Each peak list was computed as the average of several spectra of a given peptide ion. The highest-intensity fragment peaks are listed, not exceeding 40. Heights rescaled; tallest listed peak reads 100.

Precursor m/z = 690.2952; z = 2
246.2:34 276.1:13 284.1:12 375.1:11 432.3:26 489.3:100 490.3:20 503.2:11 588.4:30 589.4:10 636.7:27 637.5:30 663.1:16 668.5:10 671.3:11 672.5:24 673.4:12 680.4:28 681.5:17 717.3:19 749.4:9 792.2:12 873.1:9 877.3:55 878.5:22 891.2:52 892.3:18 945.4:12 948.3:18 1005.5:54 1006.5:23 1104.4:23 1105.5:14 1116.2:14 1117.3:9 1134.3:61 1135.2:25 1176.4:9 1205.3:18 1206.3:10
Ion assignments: 246.2 (y2 +AR), 432.3 (y3 +W), 489.3 (y4 +G), 588.4 (y5 +V), 717.3 (y6 +E), 877.3 (y7 +C[+57.0215]), 1005.5 (y8 +Q), 1104.4 (y9 +V), 276.1 (b2 +DC[+57.0215]), 375.1 (b3 +V), 503.2 (b4 +Q), 663.1 (b5 +C[+57.0215]), 792.2 (b6 +E), 891.2 (b7 +V), 948.3 (b8 +G), 1134.3 (b9 +W), 1205.3 (b10 +A), 490.3 (y4 isotope), 589.4 (y5 isotope), 892.3 (b7 isotope), 1006.5 (y8 isotope), 1105.5 (y9 isotope), 1135.2 (b9 isotope), 1206.3 (b10 isotope)
Possible identities:
* DC[+57.0215]VQC[+57.0215]EVGWAR, probability 0.99
Mods: carbamidomethylation on C2 and carbamidomethylation on C5; Chemical formula: C56H86N18O19S2; Residues whose order the peaks leave open: D1-C2

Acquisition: Source species: Rattus norvegicus. Fragmentation was carried out by CID. Fragment tolerance: 0.5 m/z.